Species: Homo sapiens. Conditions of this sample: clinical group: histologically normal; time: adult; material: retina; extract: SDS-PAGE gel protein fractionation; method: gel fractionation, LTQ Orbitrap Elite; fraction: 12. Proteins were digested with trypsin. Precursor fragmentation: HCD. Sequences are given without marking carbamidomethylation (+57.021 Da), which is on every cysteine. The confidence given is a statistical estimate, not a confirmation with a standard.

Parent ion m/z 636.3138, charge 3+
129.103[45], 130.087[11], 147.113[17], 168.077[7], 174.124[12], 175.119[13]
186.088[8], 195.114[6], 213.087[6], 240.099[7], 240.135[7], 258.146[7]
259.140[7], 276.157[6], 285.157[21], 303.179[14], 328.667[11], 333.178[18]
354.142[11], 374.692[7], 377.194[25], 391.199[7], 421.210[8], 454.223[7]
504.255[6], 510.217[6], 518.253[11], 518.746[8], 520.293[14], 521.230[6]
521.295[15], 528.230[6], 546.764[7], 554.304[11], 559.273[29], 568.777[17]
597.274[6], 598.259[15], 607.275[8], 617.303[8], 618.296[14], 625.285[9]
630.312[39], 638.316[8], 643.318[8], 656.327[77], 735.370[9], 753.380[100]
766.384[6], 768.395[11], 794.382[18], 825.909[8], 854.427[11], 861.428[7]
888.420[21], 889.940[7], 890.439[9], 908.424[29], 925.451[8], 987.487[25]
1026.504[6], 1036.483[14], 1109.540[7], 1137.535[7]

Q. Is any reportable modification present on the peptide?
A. Yes. Reportable: deamidation on N4.

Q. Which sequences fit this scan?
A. QGAN[Deamidated]SRPVNQTPPPEGEK [secure, 99%]

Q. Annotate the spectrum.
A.
* 129.103 = y1-H2O
* 130.087 = y1-NH3
* 147.113 = y1
* 168.077 = b2-H2O
* 186.088 = b2
* 195.114 = internal-PP
* 240.099 = b3-NH3
* 258.146 = y2-H2O
* 276.157 = y2
* 328.667 = y6²⁺
* 333.178 = y3
* 354.142 = b4-H2O
* 377.194 = y7²⁺
* 421.210 = internal-PPPE
* 454.223 = b9-H2O²⁺
* 510.217 = internal-PPEGE
* 518.253 = b10-H2O²⁺
* 518.746 = b10-NH3²⁺
* 559.273 = y5
* 568.777 = b11-H2O²⁺
* 597.274 = b6-H2O
* 598.259 = b6-NH3
* 607.275 = internal-PPPEGE
* 617.303 = b12-H2O²⁺
* 630.312 = precursor-H2O³⁺
* 638.316 = y6-H2O
* 656.327 = y6
* 735.370 = y7-H2O
* 753.380 = y7
* 768.395 = y14²⁺
* 794.382 = b8-NH3
* 825.909 = y15²⁺
* 854.427 = y8
* 861.428 = y16²⁺
* 889.940 = y17²⁺
* 890.439 = y17²⁺ iso1
* 908.424 = b9-NH3
* 925.451 = b9
* 1036.483 = b10-NH3
* 1137.535 = b11-NH3

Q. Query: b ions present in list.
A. b2 and b9.

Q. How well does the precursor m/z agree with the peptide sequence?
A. Taking 636.3133 as the calculated m/z, the error equals +0.8 ppm.